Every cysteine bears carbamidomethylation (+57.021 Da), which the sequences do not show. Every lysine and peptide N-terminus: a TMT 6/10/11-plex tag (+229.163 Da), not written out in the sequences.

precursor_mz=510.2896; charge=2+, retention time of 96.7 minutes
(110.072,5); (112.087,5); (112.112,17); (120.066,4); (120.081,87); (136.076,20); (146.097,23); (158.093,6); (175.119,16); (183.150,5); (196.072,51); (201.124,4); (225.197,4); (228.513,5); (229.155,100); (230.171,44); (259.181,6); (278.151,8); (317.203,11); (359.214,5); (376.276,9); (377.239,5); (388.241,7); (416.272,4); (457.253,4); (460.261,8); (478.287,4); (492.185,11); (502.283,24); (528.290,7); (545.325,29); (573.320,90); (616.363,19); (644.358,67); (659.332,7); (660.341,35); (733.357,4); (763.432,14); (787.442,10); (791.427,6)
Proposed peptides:
#1 SAGGAAFPL (prob. 99%)
Elemental formula: C44[13C]4H75N10[15N]O13
Monoisotopic mass: 1018.5650 Da
Share of listed intensity explained: 63%
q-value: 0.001
Precursor neutral mass: 1018.565 Da
Cleavage: one end was not made by the enzyme
Marked peaks: 229.16 = y2; 317.20 = b1; 388.24 = b2; 502.28 = b4; 573.32 = b5; 644.36 = b6; 791.43 = b7; 545.33 = a5; 616.36 = a6; 763.43 = a7; 120.08 = imm(F); 230.17 = whole tag

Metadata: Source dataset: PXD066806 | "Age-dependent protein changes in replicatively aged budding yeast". The origin of the sample is Saccharomyces cerevisiae. The peptides result from digestion with trypsin. For these measurements the instrument was Q Exactive.